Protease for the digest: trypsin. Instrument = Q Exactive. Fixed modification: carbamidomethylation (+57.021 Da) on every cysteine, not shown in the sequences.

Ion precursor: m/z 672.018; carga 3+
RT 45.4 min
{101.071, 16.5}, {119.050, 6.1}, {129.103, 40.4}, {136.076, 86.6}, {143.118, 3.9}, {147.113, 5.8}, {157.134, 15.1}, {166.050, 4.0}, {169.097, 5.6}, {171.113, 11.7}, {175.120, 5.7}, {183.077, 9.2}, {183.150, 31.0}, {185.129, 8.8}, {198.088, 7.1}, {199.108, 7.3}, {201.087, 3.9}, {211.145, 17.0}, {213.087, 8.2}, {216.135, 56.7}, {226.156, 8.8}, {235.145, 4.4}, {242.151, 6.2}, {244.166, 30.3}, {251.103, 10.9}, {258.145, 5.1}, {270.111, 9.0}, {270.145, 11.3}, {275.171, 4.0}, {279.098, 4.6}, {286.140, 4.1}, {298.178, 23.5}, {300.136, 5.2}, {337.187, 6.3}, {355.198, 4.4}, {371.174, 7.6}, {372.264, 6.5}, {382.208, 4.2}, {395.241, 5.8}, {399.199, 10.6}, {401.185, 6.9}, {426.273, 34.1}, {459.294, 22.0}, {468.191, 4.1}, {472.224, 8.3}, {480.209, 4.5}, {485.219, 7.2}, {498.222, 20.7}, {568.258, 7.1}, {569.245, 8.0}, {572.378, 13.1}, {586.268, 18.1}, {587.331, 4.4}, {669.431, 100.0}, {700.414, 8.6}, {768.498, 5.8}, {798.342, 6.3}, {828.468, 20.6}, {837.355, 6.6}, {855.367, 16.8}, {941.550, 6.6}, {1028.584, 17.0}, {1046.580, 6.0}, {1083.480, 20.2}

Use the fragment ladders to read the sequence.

The neutral mass of the precursor (m/z 672.018, 3+) is 2013.032 Da.

Reading from the C-terminal end, the y series starts at water plus a proton (19.018):
y1 147.113: +128.095 = K
y2 244.166: +97.053 = P
y3 372.264: +128.098 = K
y4 459.294: +87.030 = S
y5 572.378: +113.084 = L/I
y6 669.431: +97.053 = P
y7 768.498: +99.067 = V
y9 1046.580: +278.082 = a gap consistent with D + Y, or M + M(+15.99)
Intact peptide (MH+) less the final y ion: 967.46 = a gap, not read here

b series read N-terminus first; origin at a proton (1.007):
b2 199.108: +198.101 = a gap consistent with P + T
b3 270.145: +71.037 = A
b4 401.185: +131.040 = M
b5 472.224: +71.039 = A
b6 586.268: +114.044 = N
b8 798.342: +212.074 = a gap consistent with D + P
b9 855.367: +57.025 = G
b11 1083.480: +228.113 = a gap consistent with D + L/I, or E + V, or M + P

Joining the ladders at b 855.367 and y 1046.580: 113.10 = L/I
Joining the ladders at b 1083.480 and y 1046.580: 115.01 = D
Joining the ladders at b 1083.480 and y 768.498: 163.07 = Y

Putting the steps together: [gap 198.101]AMAN[gap 212.074]GLDYVPLSKPK. This is not a full sequence. Each L may be isoleucine.

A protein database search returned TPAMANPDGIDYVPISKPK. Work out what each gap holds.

198.101: TP, 198.100 by calculation
212.074: PD, 212.080 by calculation
Peptide mass: 2013.024 Da (calculated).

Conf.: confident
Peak identities:
669.431  y6
136.076  immonium Y
216.135  SK internal
129.103  y1-H2O
426.273  PISK internal
183.150  PI-CO internal
244.166  y2
298.178  PIS internal
459.294  y4
498.222  PDGID internal
1083.480  b11
586.268  b6
1028.584  y9-H2O
211.145  PI internal
855.367  b9
572.378  y5
171.113  a2
270.145  b3
251.103  DY-CO internal
270.111  PDG internal
226.156  y2-H2O
472.224  b5
213.087  PD internal
569.245  b6-NH3
371.174  PAMA internal
199.108  b2
485.219  PAMAN internal
568.258  b6-H2O
401.185  b4
837.355  b9-H2O
372.264  y3
798.342  b8
242.151  a3
1046.580  y9
768.498  y7
147.113  y1
169.097  PA internal
300.136  PAM internal
279.098  DY internal
286.140  DGI internal